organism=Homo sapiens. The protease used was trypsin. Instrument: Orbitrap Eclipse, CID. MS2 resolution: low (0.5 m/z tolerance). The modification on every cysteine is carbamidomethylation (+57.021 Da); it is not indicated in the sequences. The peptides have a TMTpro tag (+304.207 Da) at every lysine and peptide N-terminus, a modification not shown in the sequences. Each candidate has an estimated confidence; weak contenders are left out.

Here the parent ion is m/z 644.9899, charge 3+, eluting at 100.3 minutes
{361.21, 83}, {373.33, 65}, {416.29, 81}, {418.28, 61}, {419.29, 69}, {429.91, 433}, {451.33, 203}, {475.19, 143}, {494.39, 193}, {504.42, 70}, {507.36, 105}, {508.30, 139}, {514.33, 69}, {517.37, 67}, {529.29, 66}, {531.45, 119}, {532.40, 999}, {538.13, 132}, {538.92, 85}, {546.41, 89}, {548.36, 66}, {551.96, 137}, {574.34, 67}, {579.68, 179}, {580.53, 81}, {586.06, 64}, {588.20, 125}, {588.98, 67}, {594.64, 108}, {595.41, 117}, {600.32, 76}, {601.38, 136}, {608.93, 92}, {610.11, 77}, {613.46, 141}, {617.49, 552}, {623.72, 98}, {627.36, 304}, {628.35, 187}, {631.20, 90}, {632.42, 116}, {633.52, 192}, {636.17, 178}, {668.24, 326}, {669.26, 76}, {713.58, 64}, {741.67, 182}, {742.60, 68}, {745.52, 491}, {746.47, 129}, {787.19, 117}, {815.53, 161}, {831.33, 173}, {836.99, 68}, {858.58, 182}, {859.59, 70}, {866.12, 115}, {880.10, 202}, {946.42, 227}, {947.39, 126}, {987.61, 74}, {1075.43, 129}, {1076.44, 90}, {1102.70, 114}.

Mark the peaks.
y2 +WR = 361.21, y3 +M(+15.99) = 508.30, y4 +C = 668.24, y5 +Y = 831.33, y5++ = 416.29, y6 +D = 946.42, y7 +E = 1075.43, y7++ = 538.13, y8++ +L = 594.64, b2 +VL = 517.37, b3 +D = 632.42, b4 +I = 745.52, b5 +L = 858.58, b5++ = 429.91, b6 +E = 987.61, b6++ = 494.39, b7 +D = 1102.70, b7++ = 551.96, b8++ +Y = 633.52, b9++ +C = 713.58, b10++ +M(+15.99) = 787.19, b11++ +W = 880.10, y7-H2O++ = 529.29, y4 13C = 669.26, b4 13C = 746.47, b5 13C = 859.59, y6 13C = 947.39, y7 13C = 1076.44

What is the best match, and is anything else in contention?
{"VLDILEDYCM(+15.99)WR": "99%"}